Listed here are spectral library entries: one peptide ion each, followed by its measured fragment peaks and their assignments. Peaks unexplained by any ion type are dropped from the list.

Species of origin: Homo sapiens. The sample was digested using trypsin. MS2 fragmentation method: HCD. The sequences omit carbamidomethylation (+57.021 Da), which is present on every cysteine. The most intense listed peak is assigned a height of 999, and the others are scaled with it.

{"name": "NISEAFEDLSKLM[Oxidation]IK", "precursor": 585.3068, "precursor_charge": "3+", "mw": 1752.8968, "peakList": [[120.081, 397, "F immonium"], [129.102, 214, "y1-H2O"], [130.086, 60, "y1-NH3"], [147.112, 179, "y1"], [189.086, 57, "int(SE-CO)"], [200.139, 999, "a2"], [217.082, 117, "int(SE)"], [228.135, 107, "b2"], [249.123, 265, "int(FE-CO)"], [277.118, 75, "int(FE)"], [288.119, 245, "int(SEA)"], [520.314, 75, "y4"], [546.801, 56, "y9++"], [655.855, 113, "y11++"], [731.894, 198, "y13-CH4SO++"], [735.441, 113, "y6"], [763.895, 443, "y13++"], [764.392, 505, "y13++ iso1"], [899.551, 91, "y8-CH4SO"], [963.552, 80, "y8"], [1092.603, 191, "y9"]]}
Certainty: high

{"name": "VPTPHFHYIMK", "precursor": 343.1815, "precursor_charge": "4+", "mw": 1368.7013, "peakList": [[110.072, 277, "H immonium"], [120.081, 155, "F immonium"], [129.102, 580, "y1-H2O"], [130.086, 281, "y1-NH3"], [136.076, 194, "Y immonium"], [147.113, 609, "y1"], [278.153, 659, "y2"], [346.186, 150, "y5++"], [448.198, 133, "int(FHY)"], [488.246, 834, "y7++"], [536.771, 999, "y8++"], [554.303, 260, "y4"], [691.362, 426, "y5"], [838.428, 732, "y6"]]}
Certainty: high

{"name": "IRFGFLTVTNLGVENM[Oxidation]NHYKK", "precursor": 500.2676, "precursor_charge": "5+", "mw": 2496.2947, "peakList": [[120.081, 468, "F immonium"], [129.103, 479, "y1-H2O"], [130.087, 127, "y1-NH3"], [147.113, 210, "y1"], [173.129, 622, "int(TV-CO)"], [201.124, 281, "int(TV)"], [216.099, 249, "int(TN)"], [253.167, 117, "b2-NH3"], [275.208, 122, "y2"], [409.241, 115, "b7-H2O++"], [418.244, 109, "b7++"], [438.272, 163, "y3"], [458.775, 160, "b8-H2O++"], [474.284, 208, "b4"], [475.731, 203, "y7++"], [508.256, 152, "y8-CH4SO++"], [509.303, 162, "b9-H2O++"], [531.247, 371, "y8-H2O++"], [540.253, 536, "y8++"], [557.792, 109, "y9-CH4SO++"], [566.321, 179, "b10-H2O++"], [575.332, 120, "y4"], [586.299, 318, "y10-CH4SO++"], [589.787, 338, "y9++"], [593.358, 367, "a5"], [609.787, 134, "y10-NH3++"], [618.298, 909, "y10++"], [621.353, 999, "b5"], [674.840, 168, "y11++"], [706.444, 150, "a6"], [734.438, 380, "b6"], [773.873, 143, "y13-NH3++"], [782.387, 233, "y13++"], [817.475, 239, "b7-H2O"], [835.486, 276, "b7"], [934.555, 143, "b8"]]}
Certainty: high

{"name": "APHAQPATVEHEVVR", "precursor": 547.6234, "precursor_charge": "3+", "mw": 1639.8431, "peakList": [[141.102, 137, "a2"], [169.097, 107, "b2"], [175.119, 156, "y1"], [209.103, 297, "int(HA)"], [235.119, 120, "int(PH)"], [288.146, 132, "b3-H2O"], [306.156, 141, "b3"], [320.183, 352, "y5++"], [337.162, 172, "int(HAQ)"], [373.256, 202, "y3"], [375.699, 111, "y6-H2O++"], [484.762, 109, "y8++"], [491.592, 999, "y13+++"], [502.299, 389, "y4"], [505.252, 178, "b5"], [523.942, 171, "y14+++"], [559.802, 102, "y10-H2O++"], [568.807, 504, "y10++"], [623.831, 209, "y11-H2O++"], [624.327, 342, "y11-NH3++"], [639.357, 558, "y5"], [668.351, 96, "y12++"], [736.886, 121, "y13++"], [768.401, 463, "y6"], [867.470, 167, "y7"], [968.516, 192, "y8"], [1136.605, 343, "y10"]]}
Certainty: high